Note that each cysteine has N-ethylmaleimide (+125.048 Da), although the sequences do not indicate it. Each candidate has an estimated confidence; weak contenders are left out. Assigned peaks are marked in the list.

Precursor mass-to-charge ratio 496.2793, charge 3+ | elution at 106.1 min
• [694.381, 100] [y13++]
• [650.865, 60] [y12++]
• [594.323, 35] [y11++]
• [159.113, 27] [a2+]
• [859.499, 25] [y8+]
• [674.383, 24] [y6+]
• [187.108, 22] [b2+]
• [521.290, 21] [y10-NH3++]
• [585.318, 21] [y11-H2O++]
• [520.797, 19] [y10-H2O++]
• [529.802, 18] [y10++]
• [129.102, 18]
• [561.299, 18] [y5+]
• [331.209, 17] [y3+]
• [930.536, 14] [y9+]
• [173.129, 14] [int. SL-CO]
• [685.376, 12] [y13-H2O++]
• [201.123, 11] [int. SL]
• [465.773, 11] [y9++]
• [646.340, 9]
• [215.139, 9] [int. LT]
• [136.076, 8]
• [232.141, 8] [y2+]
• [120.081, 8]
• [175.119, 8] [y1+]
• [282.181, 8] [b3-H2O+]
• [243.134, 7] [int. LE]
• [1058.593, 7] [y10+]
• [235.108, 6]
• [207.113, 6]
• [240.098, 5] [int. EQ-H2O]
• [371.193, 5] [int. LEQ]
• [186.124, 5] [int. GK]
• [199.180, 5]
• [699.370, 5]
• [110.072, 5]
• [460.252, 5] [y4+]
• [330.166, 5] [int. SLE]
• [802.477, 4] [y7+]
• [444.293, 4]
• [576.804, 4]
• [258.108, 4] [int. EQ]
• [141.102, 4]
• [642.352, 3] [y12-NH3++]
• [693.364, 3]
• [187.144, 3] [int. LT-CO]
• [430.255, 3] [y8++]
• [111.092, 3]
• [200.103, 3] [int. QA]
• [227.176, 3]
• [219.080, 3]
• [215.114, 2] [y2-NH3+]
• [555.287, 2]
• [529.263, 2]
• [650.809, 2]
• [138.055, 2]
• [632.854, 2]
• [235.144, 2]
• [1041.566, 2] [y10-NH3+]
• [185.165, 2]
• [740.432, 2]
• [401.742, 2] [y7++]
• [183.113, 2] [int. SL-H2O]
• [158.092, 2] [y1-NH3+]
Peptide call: VSLEQAGKLTEVGR
Chance of being right: 0.99
Lower-ranked matches: -
Modifications: none
Monoisotopic mass: 1485.8151 Da
Error: +0.6 ppm
Explained intensity: 84%
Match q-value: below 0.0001
Residues whose order the peaks leave open: none

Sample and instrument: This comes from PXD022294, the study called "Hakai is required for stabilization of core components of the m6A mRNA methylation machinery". Species sampled: Drosophila melanogaster. Sample conditions: strain: S2R+; material: cells; genotype: control knockdown (lacZ dsRNA). Enzyme: trypsin. Instrument: Q Exactive Plus, HCD.